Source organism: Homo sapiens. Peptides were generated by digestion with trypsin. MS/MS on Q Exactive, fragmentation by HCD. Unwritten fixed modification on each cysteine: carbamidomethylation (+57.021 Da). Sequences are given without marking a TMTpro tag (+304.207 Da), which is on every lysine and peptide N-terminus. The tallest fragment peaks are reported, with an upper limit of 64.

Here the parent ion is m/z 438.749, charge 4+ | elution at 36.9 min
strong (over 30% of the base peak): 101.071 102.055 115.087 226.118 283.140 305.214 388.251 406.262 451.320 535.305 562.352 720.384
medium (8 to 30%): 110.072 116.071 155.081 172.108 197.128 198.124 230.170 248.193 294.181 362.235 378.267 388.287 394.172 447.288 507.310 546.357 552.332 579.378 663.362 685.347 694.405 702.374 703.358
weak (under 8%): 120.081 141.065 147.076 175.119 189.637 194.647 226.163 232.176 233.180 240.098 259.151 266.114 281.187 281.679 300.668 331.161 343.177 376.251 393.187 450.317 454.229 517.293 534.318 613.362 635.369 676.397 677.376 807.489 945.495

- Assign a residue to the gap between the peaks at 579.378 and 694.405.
  Observed difference: 115.027. Matching residue: aspartate (D). Residue mass: 115.027.

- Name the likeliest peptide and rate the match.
  TEQGPQIDQK
Probability correct: 99%

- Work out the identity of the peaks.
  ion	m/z
Q immonium	101.07
E immonium	102.06
y1^2	226.16
y2-NH3^2	281.68
int. QGP	283.14
tag ion	305.21
a1	378.27
b1	406.26
y1	451.32
int. PQID	454.23
a2	507.31
b2-H2O	517.29
b2	535.31
y2-NH3	562.35
y2	579.38
a3	635.37
b3	663.36
y3-H2O	676.40
y3-NH3	677.38
y3	694.41
b4-H2O	702.37
b4-NH3	703.36
b4	720.38
y4	807.49
b6	945.50

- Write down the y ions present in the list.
  y1, y2, y3 and y4.

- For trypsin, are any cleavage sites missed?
  None.